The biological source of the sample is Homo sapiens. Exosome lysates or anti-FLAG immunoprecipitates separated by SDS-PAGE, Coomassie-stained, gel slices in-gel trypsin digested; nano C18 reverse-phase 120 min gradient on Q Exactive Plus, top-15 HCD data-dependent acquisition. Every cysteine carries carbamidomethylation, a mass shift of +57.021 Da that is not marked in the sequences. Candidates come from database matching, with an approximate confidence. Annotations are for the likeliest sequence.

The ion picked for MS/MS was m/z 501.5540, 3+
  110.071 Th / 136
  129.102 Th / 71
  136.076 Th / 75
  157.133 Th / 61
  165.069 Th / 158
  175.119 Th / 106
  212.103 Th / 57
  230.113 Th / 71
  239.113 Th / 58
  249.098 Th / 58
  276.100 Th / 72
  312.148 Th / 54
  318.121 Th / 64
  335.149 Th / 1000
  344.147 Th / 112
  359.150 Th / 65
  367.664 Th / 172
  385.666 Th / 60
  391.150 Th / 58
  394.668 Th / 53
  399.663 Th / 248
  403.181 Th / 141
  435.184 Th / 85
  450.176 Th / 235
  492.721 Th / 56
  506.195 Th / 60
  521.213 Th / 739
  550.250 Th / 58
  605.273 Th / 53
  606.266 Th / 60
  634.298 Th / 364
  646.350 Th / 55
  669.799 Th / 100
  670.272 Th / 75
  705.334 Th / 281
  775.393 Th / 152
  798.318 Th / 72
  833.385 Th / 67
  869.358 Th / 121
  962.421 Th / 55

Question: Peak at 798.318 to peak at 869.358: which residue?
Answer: The observed gap, 71.040, agrees with the residue mass of alanine (A), 71.037.

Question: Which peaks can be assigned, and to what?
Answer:
y(1) +R	175.119
y(2) +C	335.149
y(3) +D	450.176
y(4) +A	521.213
y(5) +L	634.298
y(6) +A	705.334
y(7) +Q	833.385
y(9)^2 +HE	550.250
b(2) +M[Oxidation]Q	276.100
b(6)	798.318
b(6)^2	399.663
b(7) +A	869.358
b(7)^2	435.184
y(2)-17	318.121
y(10)-18^2	605.273
y(11)-17^2	669.799
b(2)-64	212.103
b(5)-64	606.266
b(6)-17^2	391.150
imm. H	110.071

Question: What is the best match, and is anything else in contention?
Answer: M[Oxidation]QQHEQALADCR
Match confidence: 99%

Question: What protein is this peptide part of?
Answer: E3 ubiquitin-protein ligase CHIP (STUB1, Q9UNE7), residues 73 to 84.

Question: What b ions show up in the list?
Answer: b2, b6 and b7.

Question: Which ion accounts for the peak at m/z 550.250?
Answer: The signal at m/z 550.250 is annotated y(9)^2: the last 9 residues (HEQALADCR), charge 2+.

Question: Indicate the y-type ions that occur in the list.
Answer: y1, y2, y3, y4, y5, y6, y7 and y9.